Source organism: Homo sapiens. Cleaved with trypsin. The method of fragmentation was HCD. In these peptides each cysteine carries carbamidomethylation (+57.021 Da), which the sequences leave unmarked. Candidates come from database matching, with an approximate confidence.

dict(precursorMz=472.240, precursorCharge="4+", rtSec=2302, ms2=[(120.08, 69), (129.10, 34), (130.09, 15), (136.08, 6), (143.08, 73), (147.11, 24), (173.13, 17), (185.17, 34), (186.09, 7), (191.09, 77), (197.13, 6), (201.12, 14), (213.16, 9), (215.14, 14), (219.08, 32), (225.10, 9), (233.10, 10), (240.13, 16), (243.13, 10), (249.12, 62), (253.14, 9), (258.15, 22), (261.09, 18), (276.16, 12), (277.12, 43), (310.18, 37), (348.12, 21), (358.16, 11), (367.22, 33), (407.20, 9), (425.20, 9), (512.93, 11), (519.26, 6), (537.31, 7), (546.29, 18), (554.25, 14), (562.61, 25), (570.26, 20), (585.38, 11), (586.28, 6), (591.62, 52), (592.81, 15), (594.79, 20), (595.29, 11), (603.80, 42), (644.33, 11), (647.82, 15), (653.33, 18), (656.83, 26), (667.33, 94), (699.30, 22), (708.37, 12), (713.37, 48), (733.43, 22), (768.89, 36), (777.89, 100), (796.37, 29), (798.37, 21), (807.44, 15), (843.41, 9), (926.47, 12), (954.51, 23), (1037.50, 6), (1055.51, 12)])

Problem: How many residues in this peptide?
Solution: 15 amino acid residues.

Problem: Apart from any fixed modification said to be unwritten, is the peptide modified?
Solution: No, nothing to report.

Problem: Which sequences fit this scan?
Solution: LSMEIEKEKVEYMEK
Estimated confidence: very strong
Next best: nothing close

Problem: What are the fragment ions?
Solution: y1 +K = 147.11, y2 +E = 276.16, y3 +M = 407.20, y4 +Y = 570.26, y5 +E = 699.30, y6 +V = 798.37, y7 +K = 926.47, y8 +E = 1055.51, y10++ +EK = 656.83, y11++ +I = 713.37, y12++ +E = 777.89, y13++ +M = 843.41, y13+++ = 562.61, y14+++ +S = 591.62, b2 +LS = 201.12, y1-H2O = 129.10, y1-NH3 = 130.09, y2-H2O = 258.15, y4-NH3++ = 277.12, y8-H2O = 1037.50, y10-H2O++ = 647.82, y12-H2O++ = 768.89, a2 = 173.13, internal SME = 348.12, Imm-Y = 136.08

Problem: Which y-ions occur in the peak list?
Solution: y1, y2, y3, y4, y5, y6, y7, y8, y10, y11, y12, y13 and y14.

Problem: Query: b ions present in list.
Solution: b2.

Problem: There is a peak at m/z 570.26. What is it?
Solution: m/z 570.26 is labelled y4, which refers to the last 4 residues (YMEK), charge 1+.